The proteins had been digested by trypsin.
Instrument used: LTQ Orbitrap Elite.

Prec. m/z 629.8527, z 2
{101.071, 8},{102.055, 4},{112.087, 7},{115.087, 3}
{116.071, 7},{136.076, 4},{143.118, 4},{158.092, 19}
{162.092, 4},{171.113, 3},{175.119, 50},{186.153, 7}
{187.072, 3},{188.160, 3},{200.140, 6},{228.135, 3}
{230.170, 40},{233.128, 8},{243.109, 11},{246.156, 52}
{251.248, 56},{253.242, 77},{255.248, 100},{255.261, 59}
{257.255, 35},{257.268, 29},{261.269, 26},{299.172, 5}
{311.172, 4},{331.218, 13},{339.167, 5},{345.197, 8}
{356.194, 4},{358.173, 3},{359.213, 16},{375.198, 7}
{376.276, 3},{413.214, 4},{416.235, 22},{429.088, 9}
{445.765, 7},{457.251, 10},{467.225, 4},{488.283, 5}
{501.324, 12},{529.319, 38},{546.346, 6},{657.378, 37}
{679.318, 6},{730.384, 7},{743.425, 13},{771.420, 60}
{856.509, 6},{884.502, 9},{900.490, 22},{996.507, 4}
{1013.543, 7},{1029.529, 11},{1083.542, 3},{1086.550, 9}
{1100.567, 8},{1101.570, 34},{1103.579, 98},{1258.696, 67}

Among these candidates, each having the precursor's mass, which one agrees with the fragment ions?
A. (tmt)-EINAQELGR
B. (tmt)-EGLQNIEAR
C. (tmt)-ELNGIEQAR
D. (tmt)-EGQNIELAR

Option B: (tmt)-EGLQNIEAR.

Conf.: 99%
What each peak is: 1258.70 = prec, 771.42 = b5, 246.16 = y2, 175.12 = y1, 230.17 = whole tag, 529.32 = b3, 657.38 = b4, 416.24 = b2, 900.49 = y8, 158.09 = y1-NH3, 359.21 = b1, 331.22 = a1, 743.43 = a5, 501.32 = a3, 884.50 = b6, 101.07 = immonium Q, 1013.54 = b7, 112.09 = immonium R-NH3, 375.20 = y3, 730.38 = y6, 856.51 = a6, 488.28 = y4, 299.17 = int GLQ, 413.21 = int GLQN, 356.19 = int LQN, 102.06 = immonium E, 358.17 = y3-NH3